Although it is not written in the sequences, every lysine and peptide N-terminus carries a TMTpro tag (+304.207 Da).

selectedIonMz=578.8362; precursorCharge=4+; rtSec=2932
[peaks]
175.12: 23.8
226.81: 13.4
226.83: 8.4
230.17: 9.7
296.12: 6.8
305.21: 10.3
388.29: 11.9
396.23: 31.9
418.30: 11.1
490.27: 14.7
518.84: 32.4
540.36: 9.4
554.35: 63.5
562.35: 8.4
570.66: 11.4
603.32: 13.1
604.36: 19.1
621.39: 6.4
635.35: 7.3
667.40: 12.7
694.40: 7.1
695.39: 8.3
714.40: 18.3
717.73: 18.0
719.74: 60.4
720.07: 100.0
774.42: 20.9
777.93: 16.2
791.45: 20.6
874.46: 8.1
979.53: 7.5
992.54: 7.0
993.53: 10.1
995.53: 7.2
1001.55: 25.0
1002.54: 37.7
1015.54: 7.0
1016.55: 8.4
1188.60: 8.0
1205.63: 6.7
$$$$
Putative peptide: LADKAPESTPTVYRR
Assignment confidence: confident
Modified residues: only the fixed ones
Calculated monoisotopic mass: 2311.3145 Da
Explained intensity: 42%
Backbone bonds with an ion: 8 of 14
Order not fixed by the main ion series: A2-D3, P6-E7, S8-T9, T11-R14
Matched peaks:
175.12	y1
694.40	y5
791.45	y6
396.23	y6²⁺
979.53	y8
490.27	y8²⁺
1205.63	y10
603.32	y10²⁺
418.30	b1
604.36	b3
518.84	b4²⁺
554.35	b5²⁺
667.40	b7²⁺
774.42	y6-NH3
1188.60	y10-NH3
305.21	tag ion

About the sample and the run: Protease used: trypsin. MS used: Orbitrap Fusion Lumos.